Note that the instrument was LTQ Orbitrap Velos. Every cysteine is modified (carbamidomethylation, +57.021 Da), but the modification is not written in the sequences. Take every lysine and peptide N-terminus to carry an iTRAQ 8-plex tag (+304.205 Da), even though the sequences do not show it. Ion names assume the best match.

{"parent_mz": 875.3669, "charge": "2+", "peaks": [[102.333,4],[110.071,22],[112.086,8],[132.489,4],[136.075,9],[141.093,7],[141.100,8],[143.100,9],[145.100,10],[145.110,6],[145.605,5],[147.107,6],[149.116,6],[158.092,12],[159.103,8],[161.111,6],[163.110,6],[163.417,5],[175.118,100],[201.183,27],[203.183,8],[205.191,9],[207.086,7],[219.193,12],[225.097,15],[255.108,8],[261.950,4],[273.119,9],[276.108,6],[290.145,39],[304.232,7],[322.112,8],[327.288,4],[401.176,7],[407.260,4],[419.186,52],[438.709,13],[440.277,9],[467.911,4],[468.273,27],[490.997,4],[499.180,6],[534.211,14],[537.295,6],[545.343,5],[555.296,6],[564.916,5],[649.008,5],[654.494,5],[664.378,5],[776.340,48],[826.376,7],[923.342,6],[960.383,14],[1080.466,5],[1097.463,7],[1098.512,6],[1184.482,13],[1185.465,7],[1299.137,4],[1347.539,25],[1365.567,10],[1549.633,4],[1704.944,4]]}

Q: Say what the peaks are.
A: 110.071 [immonium H], 112.086 [immonium R-NH3], 136.075 [immonium Y], 158.092 [y1-NH3+], 175.118 [y1+], 207.086 [int(SH-H2O)], 225.097 [int(SH)], 273.119 [y2-NH3+], 290.145 [y2+], 401.176 [y3-H2O+], 419.186 [y3+], 438.709 [b5-H3PO4++], 440.277 [a1+], 468.273 [b1+], 534.211 [y4+], 537.295 [b2-H2O+], 555.296 [b2+], 664.378 [a3+], 776.340 [y6+], 826.376 [precursor-H3PO4++], 960.383 [y8-H3PO4+], 1184.482 [y10-H3PO4+]

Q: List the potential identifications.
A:
1. YSHS[Phospho]DLEDEDR (0.98)

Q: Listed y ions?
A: y1, y2, y3, y4 and y6.

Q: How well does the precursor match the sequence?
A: Referenced to the computed m/z of 875.3671, the error is -0.3 ppm.

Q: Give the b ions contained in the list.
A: b1 and b2.